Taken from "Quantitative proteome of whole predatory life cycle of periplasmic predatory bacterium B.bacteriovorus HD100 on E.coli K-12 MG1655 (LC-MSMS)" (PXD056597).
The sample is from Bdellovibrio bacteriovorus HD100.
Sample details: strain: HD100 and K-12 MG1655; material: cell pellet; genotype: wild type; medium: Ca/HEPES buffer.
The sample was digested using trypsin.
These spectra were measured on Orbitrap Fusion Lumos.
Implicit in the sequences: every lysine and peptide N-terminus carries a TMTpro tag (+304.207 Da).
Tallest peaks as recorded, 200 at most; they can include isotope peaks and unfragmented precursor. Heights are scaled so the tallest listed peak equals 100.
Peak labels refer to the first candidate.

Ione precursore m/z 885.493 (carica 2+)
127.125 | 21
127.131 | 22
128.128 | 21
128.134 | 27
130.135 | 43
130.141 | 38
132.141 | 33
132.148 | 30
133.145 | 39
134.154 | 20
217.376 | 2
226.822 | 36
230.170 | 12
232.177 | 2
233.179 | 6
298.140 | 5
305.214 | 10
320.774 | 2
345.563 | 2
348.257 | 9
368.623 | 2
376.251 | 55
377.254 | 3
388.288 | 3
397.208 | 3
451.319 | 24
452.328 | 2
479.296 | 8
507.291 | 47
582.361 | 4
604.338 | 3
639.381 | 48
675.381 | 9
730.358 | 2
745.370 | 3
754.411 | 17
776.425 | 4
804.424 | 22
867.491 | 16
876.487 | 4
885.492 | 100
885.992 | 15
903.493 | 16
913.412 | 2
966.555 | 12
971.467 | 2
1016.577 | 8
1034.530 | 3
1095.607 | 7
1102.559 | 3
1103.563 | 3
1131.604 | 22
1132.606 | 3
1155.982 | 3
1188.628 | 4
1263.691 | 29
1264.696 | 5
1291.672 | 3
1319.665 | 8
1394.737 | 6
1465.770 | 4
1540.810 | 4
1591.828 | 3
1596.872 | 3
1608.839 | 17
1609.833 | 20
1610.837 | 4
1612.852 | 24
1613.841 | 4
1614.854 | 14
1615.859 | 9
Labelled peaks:
tag reporter	127.125
tag reporter	127.131
tag reporter	128.128
tag reporter	128.134
tag reporter	130.135
tag reporter	130.141
tag reporter	132.141
tag reporter	132.148
tag reporter	133.145
tag reporter	134.154
int(PAE)	298.140
intact tag	305.214
a1	348.257
b1	376.251
b1 13C	377.254
int(PAEV)	397.208
y1	451.319
a2	479.296
b2	507.291
y2	582.361
y3	639.381
b4	675.381
y4	754.411
a5	776.425
b5	804.424
y5	867.491
precursor-H2O++	876.487
precursor++	885.492
precursor++ 13C	885.992
b6	903.493
y6	966.555
b7	1016.577
y7	1095.607
b8	1131.604
b8 13C	1132.606
b9	1188.628
y9	1263.691
y9 13C	1264.696
a10	1291.672
b10	1319.665
y10	1394.737
Suggested sequence: AMPAEVLDGMK
Est. probability: 99%
Competing matches: n/a
Molecular formula: C65[13C]14H134N14[15N]4O22S2; Bond coverage: 9 of 10; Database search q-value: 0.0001; Residues whose order the peaks leave open: P3-A4